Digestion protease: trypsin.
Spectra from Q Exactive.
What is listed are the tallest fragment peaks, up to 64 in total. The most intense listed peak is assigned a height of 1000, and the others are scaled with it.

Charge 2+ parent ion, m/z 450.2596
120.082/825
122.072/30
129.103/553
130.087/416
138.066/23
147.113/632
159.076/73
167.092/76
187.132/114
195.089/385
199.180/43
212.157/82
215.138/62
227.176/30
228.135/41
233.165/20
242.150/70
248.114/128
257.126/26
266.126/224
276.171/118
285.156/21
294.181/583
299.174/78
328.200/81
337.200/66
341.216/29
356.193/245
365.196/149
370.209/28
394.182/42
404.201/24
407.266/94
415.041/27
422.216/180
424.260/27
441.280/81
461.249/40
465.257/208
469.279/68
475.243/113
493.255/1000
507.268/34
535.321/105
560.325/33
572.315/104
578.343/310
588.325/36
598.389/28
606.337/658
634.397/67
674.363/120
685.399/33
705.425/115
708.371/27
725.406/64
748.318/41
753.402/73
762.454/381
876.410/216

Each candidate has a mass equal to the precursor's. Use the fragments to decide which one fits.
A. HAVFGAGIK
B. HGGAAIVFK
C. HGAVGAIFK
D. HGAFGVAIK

C fits best. How many b and y ions does each candidate match? 3 for A, 9 for B, 14 for C and 7 for D.

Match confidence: 0.99
Assigned peaks:
120.082: Imm-F
129.103: y1-H2O
130.087: y1-NH3
147.113: y1
167.092: a2
195.089: b2
228.135: internal GAV
242.150: internal GAI
248.114: b3-H2O
266.126: b3
276.171: y2-H2O
285.156: internal GAVG
294.181: y2
299.174: internal AVGA
337.200: a4
365.196: b4
404.201: b5-H2O
407.266: y3
422.216: b5
465.257: a6
475.243: b6-H2O
493.255: b6
535.321: y5
578.343: a7
588.325: b7-H2O
606.337: b7
634.397: y6
705.425: y7
725.406: a8
753.402: b8
762.454: y8